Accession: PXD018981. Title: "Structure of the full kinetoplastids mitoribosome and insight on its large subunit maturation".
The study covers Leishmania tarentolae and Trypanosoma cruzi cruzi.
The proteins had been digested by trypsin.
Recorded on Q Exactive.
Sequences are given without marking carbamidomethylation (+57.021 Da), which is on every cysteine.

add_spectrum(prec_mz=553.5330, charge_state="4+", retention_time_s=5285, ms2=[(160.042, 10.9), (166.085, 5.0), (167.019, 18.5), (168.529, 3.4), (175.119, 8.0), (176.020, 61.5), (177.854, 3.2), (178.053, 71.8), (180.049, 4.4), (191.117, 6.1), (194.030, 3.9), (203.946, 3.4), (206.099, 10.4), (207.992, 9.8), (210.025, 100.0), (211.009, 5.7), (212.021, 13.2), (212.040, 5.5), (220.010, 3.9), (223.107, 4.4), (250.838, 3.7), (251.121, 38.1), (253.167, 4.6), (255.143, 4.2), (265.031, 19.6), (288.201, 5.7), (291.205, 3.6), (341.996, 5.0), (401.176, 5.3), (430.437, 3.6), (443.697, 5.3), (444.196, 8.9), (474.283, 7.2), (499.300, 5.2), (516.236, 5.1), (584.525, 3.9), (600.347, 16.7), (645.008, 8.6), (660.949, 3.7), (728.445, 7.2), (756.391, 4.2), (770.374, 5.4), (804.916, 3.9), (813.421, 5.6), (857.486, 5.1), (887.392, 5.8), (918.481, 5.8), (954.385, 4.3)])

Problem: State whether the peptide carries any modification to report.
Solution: Negative.

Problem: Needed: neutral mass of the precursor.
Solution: By the relation M = (m/z − 1.00728) × 4, M is 2210.103 Da.

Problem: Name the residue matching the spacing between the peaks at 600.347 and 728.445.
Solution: The gap amounts to 128.098; the matching residue is lysine (K) at residue mass 128.095.

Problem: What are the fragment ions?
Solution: 175.119 = y1, 499.300 = y4, 600.347 = y5, 728.445 = y6, 857.486 = y7, 756.391 = y12++, 918.481 = y15++, 645.008 = y16+++, 255.143 = y2-NH3, 251.121 = a2

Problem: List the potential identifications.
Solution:
* MFPPINHNFQQEKTLNPR (very strong, 99%)

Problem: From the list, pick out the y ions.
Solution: y1, y4, y5, y6, y7, y12, y15 and y16.